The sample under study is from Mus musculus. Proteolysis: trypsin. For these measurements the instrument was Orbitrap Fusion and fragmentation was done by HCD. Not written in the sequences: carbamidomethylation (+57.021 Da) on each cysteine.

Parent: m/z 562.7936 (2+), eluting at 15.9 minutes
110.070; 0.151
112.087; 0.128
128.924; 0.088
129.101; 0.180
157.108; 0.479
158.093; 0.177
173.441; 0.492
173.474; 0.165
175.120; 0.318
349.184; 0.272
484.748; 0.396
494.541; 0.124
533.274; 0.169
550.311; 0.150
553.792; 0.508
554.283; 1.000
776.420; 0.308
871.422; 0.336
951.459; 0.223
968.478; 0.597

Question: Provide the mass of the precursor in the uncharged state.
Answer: Take the m/z, subtract 1.00728, multiply what remains by 2, and you get 1123.573 Da.

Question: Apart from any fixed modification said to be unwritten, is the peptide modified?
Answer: None.

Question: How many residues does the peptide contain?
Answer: 11 residues in total.

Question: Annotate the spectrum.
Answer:
175.12	y1
349.18	y3
871.42	y9
968.48	y10
484.75	y10^2+
550.31	b6
776.42	b8
157.11	y1-H2O
158.09	y1-NH3
951.46	y10-NH3
533.27	b6-NH3
553.79	prec-H2O^2+
554.28	prec-NH3^2+
112.09	R-NH3 immonium

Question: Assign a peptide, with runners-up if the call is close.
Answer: RPPGAAPESSR
Confidence in the match: very high

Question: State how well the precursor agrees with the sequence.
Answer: Taking 562.7940 as the calculated m/z, the error equals -0.7 ppm.